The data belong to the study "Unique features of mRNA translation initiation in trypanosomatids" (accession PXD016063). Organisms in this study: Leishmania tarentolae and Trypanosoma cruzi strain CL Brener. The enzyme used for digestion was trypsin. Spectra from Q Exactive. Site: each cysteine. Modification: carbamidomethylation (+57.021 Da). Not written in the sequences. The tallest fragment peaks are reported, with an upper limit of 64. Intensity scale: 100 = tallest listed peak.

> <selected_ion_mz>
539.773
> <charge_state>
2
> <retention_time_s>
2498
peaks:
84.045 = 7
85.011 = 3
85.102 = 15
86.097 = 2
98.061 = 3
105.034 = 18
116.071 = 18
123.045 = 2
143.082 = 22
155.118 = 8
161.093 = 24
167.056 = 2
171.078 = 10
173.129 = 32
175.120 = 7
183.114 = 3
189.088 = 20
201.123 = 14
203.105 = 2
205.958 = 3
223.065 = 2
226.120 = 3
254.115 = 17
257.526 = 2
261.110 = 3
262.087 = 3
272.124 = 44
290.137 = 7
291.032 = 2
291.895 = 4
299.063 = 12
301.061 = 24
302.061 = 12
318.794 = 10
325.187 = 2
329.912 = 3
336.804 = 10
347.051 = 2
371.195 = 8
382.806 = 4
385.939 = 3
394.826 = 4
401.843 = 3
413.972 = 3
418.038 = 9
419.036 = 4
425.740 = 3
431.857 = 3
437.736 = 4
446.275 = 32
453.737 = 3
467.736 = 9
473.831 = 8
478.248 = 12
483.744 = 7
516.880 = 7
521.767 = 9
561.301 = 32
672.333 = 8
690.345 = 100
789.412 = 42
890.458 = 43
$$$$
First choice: STTVEDGTLR
Confidence in the match: 0.99
Close rivals: none
PTMs: none
Calculated mass: 1077.5302 Da
Matched intensity: 59%
Bonds covered: 6 of 9
Matched peaks: 175.120 y1 +R | 446.275 y4 +GTL | 561.301 y5 +D | 690.345 y6 +E | 789.412 y7 +V | 890.458 y8 +T | 189.088 b2 +ST | 290.137 b3 +T | 672.333 y6-H2O | 171.078 b2-H2O | 272.124 b3-H2O | 371.195 b4-H2O | 161.093 a2 | 173.129 internal TV-CO | 183.114 internal TV-H2O | 201.123 internal TV | 203.105 internal TT | 84.045 immonium E-H2O | 86.097 immonium L/I